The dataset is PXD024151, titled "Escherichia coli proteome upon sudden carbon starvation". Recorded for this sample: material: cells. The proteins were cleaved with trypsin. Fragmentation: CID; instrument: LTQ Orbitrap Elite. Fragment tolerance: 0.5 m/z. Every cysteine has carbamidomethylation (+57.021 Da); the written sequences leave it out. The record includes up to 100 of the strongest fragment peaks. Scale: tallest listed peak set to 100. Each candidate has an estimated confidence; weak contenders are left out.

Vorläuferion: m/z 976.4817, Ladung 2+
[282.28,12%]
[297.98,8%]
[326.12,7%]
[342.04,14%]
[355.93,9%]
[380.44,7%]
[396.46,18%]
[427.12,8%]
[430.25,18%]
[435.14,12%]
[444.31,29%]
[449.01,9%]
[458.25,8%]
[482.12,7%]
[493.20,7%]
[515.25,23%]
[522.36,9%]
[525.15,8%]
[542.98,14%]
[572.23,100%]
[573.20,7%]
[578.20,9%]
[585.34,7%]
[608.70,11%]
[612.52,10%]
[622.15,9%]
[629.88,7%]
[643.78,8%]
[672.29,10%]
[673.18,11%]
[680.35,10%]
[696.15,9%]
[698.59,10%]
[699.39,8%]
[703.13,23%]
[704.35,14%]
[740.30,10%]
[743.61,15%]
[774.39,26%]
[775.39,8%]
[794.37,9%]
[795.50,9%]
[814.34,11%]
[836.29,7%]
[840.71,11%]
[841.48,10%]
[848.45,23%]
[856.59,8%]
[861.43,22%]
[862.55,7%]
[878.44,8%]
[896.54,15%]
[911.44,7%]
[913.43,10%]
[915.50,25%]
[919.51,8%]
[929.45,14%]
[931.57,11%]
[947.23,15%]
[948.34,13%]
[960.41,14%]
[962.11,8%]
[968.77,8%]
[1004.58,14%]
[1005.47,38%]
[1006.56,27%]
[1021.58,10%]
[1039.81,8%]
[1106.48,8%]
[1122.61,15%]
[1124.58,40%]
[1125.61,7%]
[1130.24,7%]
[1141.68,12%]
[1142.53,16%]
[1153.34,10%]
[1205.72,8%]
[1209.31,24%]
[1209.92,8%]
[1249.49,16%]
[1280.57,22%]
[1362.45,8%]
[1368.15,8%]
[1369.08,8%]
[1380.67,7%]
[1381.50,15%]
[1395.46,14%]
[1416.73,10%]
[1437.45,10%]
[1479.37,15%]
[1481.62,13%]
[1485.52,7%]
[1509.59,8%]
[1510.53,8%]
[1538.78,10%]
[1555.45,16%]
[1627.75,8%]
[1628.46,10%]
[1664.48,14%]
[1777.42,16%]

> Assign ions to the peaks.
444.31 = y4 | 515.25 = y5 +A | 572.23 = y6 +G | 703.13 = y7 +M | 774.39 = y8 +A | 861.43 = y9 +S | 1005.47 = y11 +GS | 1209.31 = y13 +GM(ox) | 1280.57 = y14 +A | 1395.46 = y15 +D | 698.59 = y15(2+) | 1555.45 = y16 +C | 326.12 = b3 +IIV | 672.29 = b6 +ACD | 947.23 = b9 +AGM(ox) | 1004.58 = b10 +G | 1249.49 = b13 +SSA | 1380.67 = b14 +M | 1437.45 = b15 +G | 427.12 = y4-NH3 | 929.45 = b9-H2O | 1362.45 = b14-H2O | 919.51 = a9 | 573.20 = y6 isotope | 775.39 = y8 isotope | 862.55 = y9 isotope | 1006.56 = y11 isotope

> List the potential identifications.
IIVACDAGM(ox)GSSAMGAGVLR - confident

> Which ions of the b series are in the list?
b3, b6, b9, b10, b13, b14 and b15.

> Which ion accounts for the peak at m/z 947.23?
m/z 947.23: b9, the first 9 residues (IIVACDAGM), charge 1+.

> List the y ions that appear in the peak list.
y4, y5, y6, y7, y8, y9, y11, y13, y14, y15 and y16.